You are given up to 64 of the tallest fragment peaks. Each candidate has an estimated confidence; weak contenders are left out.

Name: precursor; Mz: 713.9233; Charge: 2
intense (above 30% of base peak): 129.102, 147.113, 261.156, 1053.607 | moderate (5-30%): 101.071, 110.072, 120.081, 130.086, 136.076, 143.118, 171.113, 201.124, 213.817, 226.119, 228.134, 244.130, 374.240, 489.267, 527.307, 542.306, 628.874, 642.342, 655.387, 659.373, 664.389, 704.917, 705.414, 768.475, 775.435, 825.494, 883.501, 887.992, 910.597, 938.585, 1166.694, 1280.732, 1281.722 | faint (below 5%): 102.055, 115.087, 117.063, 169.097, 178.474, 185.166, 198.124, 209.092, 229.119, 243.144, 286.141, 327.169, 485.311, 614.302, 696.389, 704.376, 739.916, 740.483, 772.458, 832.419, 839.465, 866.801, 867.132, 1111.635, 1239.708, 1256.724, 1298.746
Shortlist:
* VAGASRIIGIDINK - 0.99
Chemical formula: C62H111N19O19; Mass error: +1.2 ppm; Share of listed intensity explained: 74%; Protein match: Alcohol dehydrogenase class-3 (Adh5, P28474); Position in protein: 213-226; Organism: Mus musculus; Neutral mass: 1425.832 Da
Labelled peaks: y1 at 147.113 | y2 at 261.156 | y3 at 374.240 | y4 at 489.267 | y6 at 659.373 | y7 at 772.458 | y12 at 1256.724 | y12²⁺ at 628.874 | y13²⁺ at 664.389 | b2 at 171.113 | b3 at 228.134 | b6 at 542.306 | b7 at 655.387 | b8 at 768.475 | b9 at 825.494 | b10 at 938.585 | b11 at 1053.607 | b11²⁺ at 527.307 | b12 at 1166.694 | b13 at 1280.732 | y1-H2O at 129.102 | y1-NH3 at 130.086 | y2-H2O at 243.144 | y2-NH3 at 244.130 | y6-NH3 at 642.342 | y12-NH3 at 1239.708 | a2 at 143.118 | a8 at 740.483 | prec-H2O²⁺ at 704.917 | prec-NH3²⁺ at 705.414 | internal ID-CO at 201.124 | internal ID at 229.119 | internal GID at 286.141

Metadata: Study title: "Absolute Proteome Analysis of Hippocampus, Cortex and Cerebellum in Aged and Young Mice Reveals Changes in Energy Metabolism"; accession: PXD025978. The material is from Mus musculus. Sample conditions: strain: C57BL/10J; extract: SDS lysate, MED FASP LysC and trypsin digest. Cleaved with trypsin. Which instrument and fragmentation? Q Exactive HF and HCD.